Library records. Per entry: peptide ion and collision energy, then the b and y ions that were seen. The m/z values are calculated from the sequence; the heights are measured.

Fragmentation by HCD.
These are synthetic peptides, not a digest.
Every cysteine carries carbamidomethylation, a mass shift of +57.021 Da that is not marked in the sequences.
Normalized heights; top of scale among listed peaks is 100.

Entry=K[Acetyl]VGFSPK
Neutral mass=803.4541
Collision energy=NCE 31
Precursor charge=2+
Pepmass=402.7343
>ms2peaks
147.113   22 "y1"
244.166   86 "y2"
270.181   12 "b2"
327.203   4 "b3"
331.198   31 "y3"
474.271   2 "b4"
478.266   2 "y4"
535.287   100 "y5"
561.303   2 "b5"
634.356   40 "y6"
END

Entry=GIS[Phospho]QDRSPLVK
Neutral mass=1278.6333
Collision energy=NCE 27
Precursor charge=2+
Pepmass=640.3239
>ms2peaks
147.113   100 "y1"
171.113   7 "b2"
246.181   68 "y2"
456.318   20 "y4"
461.195   4 "b8^2+"
471.772   33 "y8^2+"
517.737   10 "b9^2+"
543.350   6 "y5"
555.271   25 "y9^2+"
581.197   5 "b5"
699.451   29 "y6"
737.298   6 "b6"
814.478   10 "y7"
824.330   8 "b7"
921.383   5 "b8"
1034.467   37 "b9"
1133.535   37 "b10"
END

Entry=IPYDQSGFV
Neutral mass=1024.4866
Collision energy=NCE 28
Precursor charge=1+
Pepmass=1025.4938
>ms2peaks
211.144   24 "b2"
265.155   4 "y2"
374.207   11 "b3"
409.208   7 "y4"
489.234   43 "b4"
537.267   10 "y5"
617.293   60 "b5"
652.294   11 "y6"
704.325   35 "b6"
761.346   28 "b7"
815.357   8 "y7"
908.415   53 "b8"
912.410   100 "y8"
END

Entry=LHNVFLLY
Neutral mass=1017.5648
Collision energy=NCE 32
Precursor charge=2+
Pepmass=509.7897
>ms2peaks
182.081   100 "y1"
251.150   22 "b2"
295.165   28 "y2"
365.193   21 "b3"
464.262   33 "b4"
611.330   71 "b5"
724.414   85 "b6"
837.498   14 "b7"
END

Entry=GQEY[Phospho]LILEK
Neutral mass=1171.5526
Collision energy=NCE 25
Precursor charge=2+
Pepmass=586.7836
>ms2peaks
147.113   15 "y1"
186.087   58 "b2"
276.155   22 "y2"
315.130   10 "b3"
389.239   38 "y3"
494.244   10 "y7^2+"
502.324   15 "y4"
558.160   7 "b4"
558.273   9 "y8^2+"
615.408   13 "y5"
671.244   7 "b5"
784.328   10 "b6"
858.437   37 "y6"
897.412   5 "b7"
987.480   100 "y7"
1026.454   3 "b8"
END